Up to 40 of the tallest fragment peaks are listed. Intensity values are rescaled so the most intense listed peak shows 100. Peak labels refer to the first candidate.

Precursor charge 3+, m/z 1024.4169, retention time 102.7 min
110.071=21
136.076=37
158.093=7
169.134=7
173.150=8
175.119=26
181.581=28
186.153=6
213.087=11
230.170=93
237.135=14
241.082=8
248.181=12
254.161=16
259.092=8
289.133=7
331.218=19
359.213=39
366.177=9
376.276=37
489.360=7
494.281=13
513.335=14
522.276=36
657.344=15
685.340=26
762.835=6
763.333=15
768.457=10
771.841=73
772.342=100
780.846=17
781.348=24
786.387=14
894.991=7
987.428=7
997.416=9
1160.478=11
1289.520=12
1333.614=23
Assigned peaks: y1 at 175.119 | b1 at 359.213 | b2 at 522.276 | b3 at 685.340 | b4 at 786.387 | y1-NH3 at 158.093 | y2-NH3 at 289.133 | y9-H3PO4 at 997.416 | y10-H3PO4 at 1160.478 | y11-H3PO4 at 1289.520 | y13-H3PO4++ at 771.841 | b9-H3PO4 at 1333.614 | a1 at 331.218 | a2 at 494.281 | a3 at 657.344 | DP internal at 213.087 | PR internal at 254.161 | imm Y at 136.076 | cleaved tag at 230.170 | y13-H3PO4++ M+1 at 772.342
Assignment: [TMT6plex]-EYYTYS[Phospho]SIDPREYGSNS[Phospho]NYSMR - speculative, 20%; [TMT6plex]-EYYTYS[Phospho]SIDPREYGS[Phospho]NSNYSMR - speculative, 15%; [TMT6plex]-EYYTYS[Phospho]SIDPREYGSNSNYS[Phospho]MR - speculative, 15%; [TMT6plex]-EYYTYSS[Phospho]IDPREYGSNS[Phospho]NYSMR - speculative, 10%
These differ only in where the modification sits.

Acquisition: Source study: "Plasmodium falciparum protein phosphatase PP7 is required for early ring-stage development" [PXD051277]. In terms of species, the sample is from Plasmodium falciparum 3D7. Conditions of this sample: strain: 3D7 DiCre PP7-HA:loxP; material: schizonts (saponin-lysed parasite pellet); medium: RPMI 1640 with Albumax II in human erythrocytes; extract: SMOAC phosphopeptide enrichment, basic reversed-phase fractionation; tmt channels: vehicle (DMSO) vs rapamycin-induced PP7 disruption, 5 each; fraction: fraction 4. Enzyme used for proteolysis: trypsin. Spectra from Orbitrap Eclipse, fragmentation method HCD.